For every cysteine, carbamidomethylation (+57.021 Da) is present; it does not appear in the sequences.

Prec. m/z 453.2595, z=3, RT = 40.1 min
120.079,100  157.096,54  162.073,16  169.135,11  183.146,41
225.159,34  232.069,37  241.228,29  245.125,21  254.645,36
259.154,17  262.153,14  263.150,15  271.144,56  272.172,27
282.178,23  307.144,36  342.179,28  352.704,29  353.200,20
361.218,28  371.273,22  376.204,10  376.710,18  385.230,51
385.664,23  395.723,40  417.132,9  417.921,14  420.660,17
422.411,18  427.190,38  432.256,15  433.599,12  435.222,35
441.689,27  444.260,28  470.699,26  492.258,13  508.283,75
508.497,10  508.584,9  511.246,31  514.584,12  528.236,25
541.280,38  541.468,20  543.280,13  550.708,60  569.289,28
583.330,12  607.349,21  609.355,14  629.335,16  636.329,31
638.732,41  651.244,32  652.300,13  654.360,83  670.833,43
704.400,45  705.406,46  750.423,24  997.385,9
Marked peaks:
120.079,imm(F)
245.125,y2-NH3
254.645,y4++
262.153,y2
282.178,b3
352.704,y6++
361.218,y3
508.283,y4
541.280,b5
607.349,y5
654.360,b6
704.400,y6
Top candidate: APLVCLPVFVSR [99%]
Elemental formula: C63H104N16O15S | Theoretical neutral mass: 1356.7588 Da | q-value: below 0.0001 | From protein: Ester hydrolase C11orf54 (C11orf54, Q9H0W9) | Residues: 245-256 | Observed mass: 1356.757 Da | Stretches of unproven order: A1-L3, V4-C5, S11-R12

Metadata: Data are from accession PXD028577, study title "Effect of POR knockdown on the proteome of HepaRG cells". This sample is of Homo sapiens origin. The sample: strain: HepaRG; material: differentiated HepaRG cells. Protein digestion was performed with trypsin. Measured on 6550 iFunnel Q-TOF LC/MS.